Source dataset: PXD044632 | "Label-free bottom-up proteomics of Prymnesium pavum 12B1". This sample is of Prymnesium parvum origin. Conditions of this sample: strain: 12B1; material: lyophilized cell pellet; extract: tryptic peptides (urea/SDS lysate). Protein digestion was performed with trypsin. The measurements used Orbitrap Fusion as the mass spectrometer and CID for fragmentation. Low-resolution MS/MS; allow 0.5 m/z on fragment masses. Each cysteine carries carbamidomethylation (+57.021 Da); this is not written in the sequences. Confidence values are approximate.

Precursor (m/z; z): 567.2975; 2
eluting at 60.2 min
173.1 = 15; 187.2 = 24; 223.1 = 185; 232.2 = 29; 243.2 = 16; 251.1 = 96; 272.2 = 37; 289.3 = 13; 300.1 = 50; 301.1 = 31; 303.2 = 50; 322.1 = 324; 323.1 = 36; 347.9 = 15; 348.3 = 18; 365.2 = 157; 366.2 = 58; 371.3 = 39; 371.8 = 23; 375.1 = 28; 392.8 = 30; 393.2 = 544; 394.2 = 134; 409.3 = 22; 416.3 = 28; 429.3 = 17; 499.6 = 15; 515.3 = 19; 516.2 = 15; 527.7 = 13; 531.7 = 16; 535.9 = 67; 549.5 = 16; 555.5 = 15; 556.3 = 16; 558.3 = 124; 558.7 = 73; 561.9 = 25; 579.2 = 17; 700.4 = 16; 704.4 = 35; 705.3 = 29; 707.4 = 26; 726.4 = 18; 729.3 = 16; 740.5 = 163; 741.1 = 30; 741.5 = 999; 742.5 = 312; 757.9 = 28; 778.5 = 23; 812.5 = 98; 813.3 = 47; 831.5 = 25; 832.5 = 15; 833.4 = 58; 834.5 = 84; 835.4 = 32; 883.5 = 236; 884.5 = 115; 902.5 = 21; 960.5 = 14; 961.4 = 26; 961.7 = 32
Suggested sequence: SYAAPEVLAGR
Estimated confidence: 0.99
Theoretical neutral mass: 1132.5877 Da
Precursor mass error: -6.4 ppm
Explained intensity: 71%
Taxon: Prymnesium parvum
Order not shown by the fragments: S1-Y2, P5-V7, G10-R11
Peak annotations: 741.5: y(7), 393.2: b(4), 322.1: b(3), 742.5: y(7) iso1, 883.5: y(9), 223.1: a(2), 365.2: a(4), 394.2: b(4) iso1, 558.3: precursor-H2O 2+, 884.5: y(9) iso1, 812.5: y(8), 251.1: b(2), 303.2: y(3), 371.3: y(7) 2+, 232.2: y(2), 416.3: y(4), 831.5: b(8), 902.5: b(9), 832.5: b(8) iso1